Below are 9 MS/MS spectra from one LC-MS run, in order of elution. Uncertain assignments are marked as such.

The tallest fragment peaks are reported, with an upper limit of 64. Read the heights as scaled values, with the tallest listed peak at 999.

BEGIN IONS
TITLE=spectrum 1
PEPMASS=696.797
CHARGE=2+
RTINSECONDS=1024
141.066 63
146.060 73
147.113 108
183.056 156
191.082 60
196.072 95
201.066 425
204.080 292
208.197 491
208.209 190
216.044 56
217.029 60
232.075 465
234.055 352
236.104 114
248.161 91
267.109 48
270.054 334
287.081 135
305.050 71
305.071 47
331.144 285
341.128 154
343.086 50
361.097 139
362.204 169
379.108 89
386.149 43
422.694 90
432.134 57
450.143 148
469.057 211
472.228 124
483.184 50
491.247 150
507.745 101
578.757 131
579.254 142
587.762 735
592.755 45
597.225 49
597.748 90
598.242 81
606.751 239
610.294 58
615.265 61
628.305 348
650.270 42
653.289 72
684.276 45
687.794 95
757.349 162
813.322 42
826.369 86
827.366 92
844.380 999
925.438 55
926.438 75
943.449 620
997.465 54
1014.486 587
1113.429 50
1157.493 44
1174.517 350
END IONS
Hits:
1. W[+31.9898]C[+57.0215]AVSEHENTK, highly likely
Bond coverage: 10 of 10; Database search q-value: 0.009
What each peak is:
m/z 147.113: y1
m/z 191.082: a1
m/z 204.080: internal-C[+57.0215]A-CO
m/z 232.075: internal-C[+57.0215]A
m/z 248.161: y2
m/z 267.109: internal-EH
m/z 331.144: internal-C[+57.0215]AV
m/z 361.097: b2-H2O
m/z 362.204: y3
m/z 379.108: b2
m/z 422.694: y7(2+)
m/z 432.134: b3-H2O
m/z 450.143: b3
m/z 472.228: y8(2+)
m/z 483.184: internal-SEHE
m/z 491.247: y4
m/z 507.745: y9(2+)
m/z 578.757: y10-H2O(2+)
m/z 579.254: y10-NH3(2+)
m/z 587.762: y10(2+)
m/z 610.294: y5-H2O
m/z 628.305: y5
m/z 687.794: precursor-H2O(2+)
m/z 757.349: y6
m/z 826.369: y7-H2O
m/z 844.380: y7
m/z 925.438: y8-H2O
m/z 943.449: y8
m/z 997.465: y9-NH3
m/z 1014.486: y9
m/z 1157.493: y10-NH3
m/z 1174.517: y10

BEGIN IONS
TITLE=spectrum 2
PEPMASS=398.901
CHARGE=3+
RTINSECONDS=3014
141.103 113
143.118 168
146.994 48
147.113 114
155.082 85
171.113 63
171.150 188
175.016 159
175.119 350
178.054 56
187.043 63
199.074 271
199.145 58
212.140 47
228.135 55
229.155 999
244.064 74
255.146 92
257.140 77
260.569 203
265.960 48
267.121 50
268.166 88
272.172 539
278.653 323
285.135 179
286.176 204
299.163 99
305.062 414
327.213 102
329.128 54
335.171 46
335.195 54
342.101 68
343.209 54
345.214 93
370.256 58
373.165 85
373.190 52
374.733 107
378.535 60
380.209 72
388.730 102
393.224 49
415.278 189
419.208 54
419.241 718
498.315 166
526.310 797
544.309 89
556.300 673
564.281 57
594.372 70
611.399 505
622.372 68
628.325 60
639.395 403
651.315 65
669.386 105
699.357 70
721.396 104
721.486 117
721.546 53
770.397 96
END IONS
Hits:
1. [+57.0215]-RLAQIHFPR, about even
What each peak is:
m/z 175.119: y1
m/z 255.146: y2-NH3
m/z 257.140: internal-HF-CO
m/z 272.172: y2
m/z 278.653: y4(2+)
m/z 285.135: internal-HF
m/z 327.213: b2
m/z 335.195: y5(2+)
m/z 370.256: a3
m/z 388.730: b6(2+)
m/z 393.224: precursor-NH3(3+)
m/z 419.241: y3
m/z 498.315: a4
m/z 526.310: b4
m/z 556.300: y4
m/z 611.399: a5
m/z 622.372: b5-NH3
m/z 639.395: b5
m/z 669.386: y5

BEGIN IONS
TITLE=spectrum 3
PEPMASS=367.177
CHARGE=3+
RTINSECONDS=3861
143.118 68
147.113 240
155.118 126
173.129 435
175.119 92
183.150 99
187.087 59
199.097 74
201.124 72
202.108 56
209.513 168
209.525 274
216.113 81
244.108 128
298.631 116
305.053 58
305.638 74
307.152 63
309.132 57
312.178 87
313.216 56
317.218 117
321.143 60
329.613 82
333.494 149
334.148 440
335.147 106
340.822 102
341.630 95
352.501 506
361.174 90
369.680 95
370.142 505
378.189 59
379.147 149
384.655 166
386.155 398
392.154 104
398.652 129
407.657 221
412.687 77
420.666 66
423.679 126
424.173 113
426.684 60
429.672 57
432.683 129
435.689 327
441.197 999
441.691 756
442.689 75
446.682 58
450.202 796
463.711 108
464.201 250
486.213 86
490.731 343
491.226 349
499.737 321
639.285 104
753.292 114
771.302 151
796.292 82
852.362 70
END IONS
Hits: unknown

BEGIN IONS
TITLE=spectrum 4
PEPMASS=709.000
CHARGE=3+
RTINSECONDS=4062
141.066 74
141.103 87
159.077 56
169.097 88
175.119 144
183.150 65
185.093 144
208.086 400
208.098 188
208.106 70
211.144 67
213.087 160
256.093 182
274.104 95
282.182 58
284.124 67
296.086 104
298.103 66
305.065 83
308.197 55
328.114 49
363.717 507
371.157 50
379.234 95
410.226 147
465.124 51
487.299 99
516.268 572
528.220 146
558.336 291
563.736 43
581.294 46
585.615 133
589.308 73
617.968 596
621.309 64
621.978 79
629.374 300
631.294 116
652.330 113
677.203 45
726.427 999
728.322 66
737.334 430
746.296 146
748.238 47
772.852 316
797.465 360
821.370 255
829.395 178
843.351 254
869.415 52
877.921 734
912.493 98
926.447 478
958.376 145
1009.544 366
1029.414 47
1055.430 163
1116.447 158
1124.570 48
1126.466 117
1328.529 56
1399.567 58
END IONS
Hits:
1. ASDPPLAPDDDPDAPAAQLAR and a sodium ion in place of a proton (+21.982 Da), position not fixed by the fragments, highly likely
Protein match: ProSAAS (Pcsk1n, Q9QXV0)
What each peak is:
m/z 141.066: b2-H2O
m/z 141.103: internal-AP-CO
m/z 159.077: b2
m/z 169.097: internal-AP
m/z 175.119: y1
m/z 183.150: internal-PL-CO
m/z 185.093: internal-DP-CO
m/z 211.144: internal-PL
m/z 213.087: internal-DP
m/z 256.093: b3-H2O
m/z 274.104: b3
m/z 282.182: internal-PLA
m/z 284.124: internal-APD
m/z 308.197: internal-PPL
m/z 328.114: internal-DPD
m/z 363.717: y7(2+)
m/z 371.157: b4
m/z 379.234: internal-PPLA
m/z 465.124: internal-PDD[+21.9819]D
m/z 487.299: y4
m/z 558.336: y5
m/z 581.294: b6
m/z 617.968: y18(3+)
m/z 629.374: y6
m/z 631.294: y12(2+)
m/z 652.330: b7
m/z 677.203: internal-PDD[+21.9819]DPD
m/z 726.427: y7
m/z 728.322: y14-H2O(2+)
m/z 737.334: y14(2+)
m/z 772.852: y15(2+)
m/z 797.465: y8
m/z 829.395: y16(2+)
m/z 869.415: y17-NH3(2+)
m/z 877.921: y17(2+)
m/z 912.493: y9
m/z 926.447: y18(2+)
m/z 1009.544: y10
m/z 1116.447: b11
m/z 1124.570: y11
m/z 1328.529: b13
m/z 1399.567: b14

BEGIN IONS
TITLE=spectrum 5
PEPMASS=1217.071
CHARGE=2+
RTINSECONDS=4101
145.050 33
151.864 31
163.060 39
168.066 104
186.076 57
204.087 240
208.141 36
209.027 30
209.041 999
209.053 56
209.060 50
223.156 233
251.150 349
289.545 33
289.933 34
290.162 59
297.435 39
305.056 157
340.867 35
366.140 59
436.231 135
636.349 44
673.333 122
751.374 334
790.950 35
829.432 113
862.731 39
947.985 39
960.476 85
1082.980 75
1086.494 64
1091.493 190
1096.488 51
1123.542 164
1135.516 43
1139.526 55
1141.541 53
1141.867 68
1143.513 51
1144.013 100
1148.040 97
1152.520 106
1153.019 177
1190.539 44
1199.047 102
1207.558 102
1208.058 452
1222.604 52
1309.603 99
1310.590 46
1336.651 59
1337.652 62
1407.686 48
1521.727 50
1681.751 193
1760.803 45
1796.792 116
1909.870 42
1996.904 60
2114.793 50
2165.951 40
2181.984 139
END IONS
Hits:
1. HLGQSLDC[+57.0215]NANVYMRPWENK as its M+1 isotope, almost certain
Bond coverage: 16 of 19; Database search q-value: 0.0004
What each peak is:
m/z 223.156: a2
m/z 251.150: b2
m/z 290.162: b3-H2O
m/z 436.231: b4
m/z 636.349: b6
m/z 673.333: y5
m/z 751.374: b7
m/z 829.432: y6
m/z 960.476: y7
m/z 1082.980: y18-NH3(2+)
m/z 1086.494: b18(2+)
m/z 1091.493: y18(2+)
m/z 1096.488: b10
m/z 1123.542: y8
m/z 1139.526: y19-NH3(2+)
m/z 1143.513: b19(2+)
m/z 1144.013: b19(2+) isotope
m/z 1148.040: y19(2+)
m/z 1207.558: precursor-H2O(2+)
m/z 1208.058: precursor-NH3(2+)
m/z 1222.604: y9
m/z 1309.603: b12
m/z 1336.651: y10
m/z 1337.652: y10 isotope
m/z 1407.686: y11
m/z 1521.727: y12
m/z 1681.751: y13
m/z 1796.792: y14
m/z 1909.870: y15
m/z 1996.904: y16
m/z 2181.984: y18

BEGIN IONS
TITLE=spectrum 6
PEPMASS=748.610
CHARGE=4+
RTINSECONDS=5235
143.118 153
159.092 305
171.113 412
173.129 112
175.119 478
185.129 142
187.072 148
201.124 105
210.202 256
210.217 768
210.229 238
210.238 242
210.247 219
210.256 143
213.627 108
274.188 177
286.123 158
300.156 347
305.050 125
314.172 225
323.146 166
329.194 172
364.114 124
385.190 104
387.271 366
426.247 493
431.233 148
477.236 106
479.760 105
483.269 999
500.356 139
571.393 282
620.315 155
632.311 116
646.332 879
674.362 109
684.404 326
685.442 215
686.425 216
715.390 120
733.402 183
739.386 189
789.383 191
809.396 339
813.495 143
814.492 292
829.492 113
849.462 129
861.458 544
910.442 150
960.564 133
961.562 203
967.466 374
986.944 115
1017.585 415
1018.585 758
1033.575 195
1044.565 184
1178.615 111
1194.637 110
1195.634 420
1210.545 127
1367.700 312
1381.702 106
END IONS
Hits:
1. GQHPLSIQPMGVSFTAENEGTYYGPPGR as its M+1 isotope, almost certain
Bond coverage: 14 of 27; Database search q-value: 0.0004; Protein match: Ceruloplasmin (Cp, Q61147)
What each peak is:
m/z 175.119: y1
m/z 213.627: y4(2+)
m/z 286.123: internal-PMG
m/z 323.146: b3
m/z 329.194: y3
m/z 385.190: internal-PMGV
m/z 426.247: y4
m/z 431.233: b8(2+)
m/z 479.760: b9(2+)
m/z 483.269: y5
m/z 620.315: b6
m/z 646.332: y6
m/z 715.390: b7-H2O
m/z 733.402: b7
m/z 809.396: y7
m/z 861.458: b8
m/z 910.442: y8
m/z 967.466: y9
m/z 1210.545: y11

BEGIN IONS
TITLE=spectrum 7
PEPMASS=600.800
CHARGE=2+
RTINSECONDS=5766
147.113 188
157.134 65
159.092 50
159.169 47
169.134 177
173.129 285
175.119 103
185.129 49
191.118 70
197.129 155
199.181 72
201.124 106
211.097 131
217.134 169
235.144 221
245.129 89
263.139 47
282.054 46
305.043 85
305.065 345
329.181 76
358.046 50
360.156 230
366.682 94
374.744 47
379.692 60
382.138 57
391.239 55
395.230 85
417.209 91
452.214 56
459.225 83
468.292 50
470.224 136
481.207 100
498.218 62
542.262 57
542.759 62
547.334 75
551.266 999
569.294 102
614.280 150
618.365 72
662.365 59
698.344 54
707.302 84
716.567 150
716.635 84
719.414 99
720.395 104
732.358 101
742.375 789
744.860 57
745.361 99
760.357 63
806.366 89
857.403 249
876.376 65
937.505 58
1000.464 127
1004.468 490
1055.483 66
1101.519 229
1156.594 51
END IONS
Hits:
1. VPFDPLDTFK and a sodium ion in place of a proton (+21.982 Da), position not fixed by the fragments, highly likely
Protein match: Serine protease inhibitor A3N (Serpina3n, Q91WP6)
What each peak is:
m/z 147.113: y1
m/z 169.134: a2
m/z 197.129: b2
m/z 217.134: internal-PF-CO
m/z 245.129: internal-PF
m/z 360.156: internal-PFD
m/z 395.230: y3
m/z 459.225: b4
m/z 542.262: y9-H2O(2+)
m/z 542.759: y9-H2O(2+) isotope
m/z 551.266: y9(2+)
m/z 707.302: internal-PFDPLD[+21.9819]
m/z 742.375: y6
m/z 806.366: b7
m/z 857.403: y7
m/z 1004.468: y8
m/z 1101.519: y9

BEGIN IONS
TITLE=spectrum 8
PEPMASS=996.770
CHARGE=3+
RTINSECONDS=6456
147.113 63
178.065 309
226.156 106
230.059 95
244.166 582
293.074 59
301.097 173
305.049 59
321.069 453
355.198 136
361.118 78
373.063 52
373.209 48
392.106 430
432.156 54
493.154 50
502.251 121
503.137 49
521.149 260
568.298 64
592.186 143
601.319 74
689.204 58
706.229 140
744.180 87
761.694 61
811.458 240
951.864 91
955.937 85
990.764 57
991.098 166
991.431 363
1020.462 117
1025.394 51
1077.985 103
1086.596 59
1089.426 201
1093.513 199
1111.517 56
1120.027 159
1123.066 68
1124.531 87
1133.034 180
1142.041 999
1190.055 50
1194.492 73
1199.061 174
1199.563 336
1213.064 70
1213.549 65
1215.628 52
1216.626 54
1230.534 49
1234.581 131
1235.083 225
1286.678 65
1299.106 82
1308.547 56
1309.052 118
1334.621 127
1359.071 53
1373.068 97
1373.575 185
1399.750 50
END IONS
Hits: no confident match

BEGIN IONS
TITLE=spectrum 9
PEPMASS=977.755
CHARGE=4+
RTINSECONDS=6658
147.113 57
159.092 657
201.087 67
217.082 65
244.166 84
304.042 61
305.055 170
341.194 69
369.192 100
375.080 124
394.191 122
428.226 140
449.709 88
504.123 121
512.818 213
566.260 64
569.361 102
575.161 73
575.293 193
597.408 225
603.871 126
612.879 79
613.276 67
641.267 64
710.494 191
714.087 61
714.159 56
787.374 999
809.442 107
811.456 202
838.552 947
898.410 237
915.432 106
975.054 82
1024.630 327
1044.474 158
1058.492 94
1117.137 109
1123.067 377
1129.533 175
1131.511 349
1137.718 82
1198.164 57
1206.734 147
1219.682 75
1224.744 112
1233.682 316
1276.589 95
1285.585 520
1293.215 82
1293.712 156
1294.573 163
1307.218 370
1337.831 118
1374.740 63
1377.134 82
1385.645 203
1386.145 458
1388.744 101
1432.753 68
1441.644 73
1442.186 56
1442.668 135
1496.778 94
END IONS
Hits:
1. RILTILQWLSLPDNERPSVYAFYSEQPDFSGHK as its M+1 isotope, almost certain
Bond coverage: 19 of 32; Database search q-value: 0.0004; Protein match: Autotaxin (Enpp2, Q9R1E6)
What each peak is:
m/z 147.113: y1
m/z 159.092: immonium W
m/z 217.082: internal-SE
m/z 341.194: y3
m/z 394.191: y7(2+)
m/z 428.226: y4
m/z 449.709: y8-NH3(2+)
m/z 512.818: b8(2+)
m/z 566.260: y10(2+)
m/z 569.361: b9(2+)
m/z 575.293: y5
m/z 597.408: b5
m/z 603.871: b10-H2O(2+)
m/z 612.879: b10(2+)
m/z 641.267: internal-PDFSGH
m/z 710.494: b6
m/z 787.374: y7
m/z 838.552: b7
m/z 898.410: y8-NH3
m/z 915.432: y8
m/z 975.054: b16(2+)
m/z 1024.630: b8
m/z 1044.474: y9
m/z 1131.511: y10
m/z 1137.718: b9
m/z 1198.164: b20(2+)
m/z 1206.734: b10-H2O
m/z 1224.744: b10
m/z 1233.682: b21(2+)
m/z 1276.589: y22-H2O(2+)
m/z 1285.585: y22(2+)
m/z 1294.573: y11
m/z 1307.218: b22(2+)
m/z 1337.831: b11
m/z 1377.134: y24-NH3(2+)
m/z 1385.645: y24(2+)
m/z 1386.145: y24(2+) isotope
m/z 1388.744: b23(2+)
m/z 1441.644: y12
m/z 1442.186: y25(2+)
m/z 1496.778: b25(2+)

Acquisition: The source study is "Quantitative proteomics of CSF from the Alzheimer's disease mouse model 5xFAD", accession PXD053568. The sample originates from Mus musculus. 5 µL CSF digested with LysC/trypsin in ammonium bicarbonate with deoxycholate, reduced and alkylated, STAGE-tip C18 desalting; EASY-nLC 1000, 120 min gradient, Q Exactive HF, DDA and DIA; label-free quantification. Experimental condition: material: cerebrospinal fluid. Proteins were cut into peptides with trypsin. Acquisition: HCD on Q Exactive HF.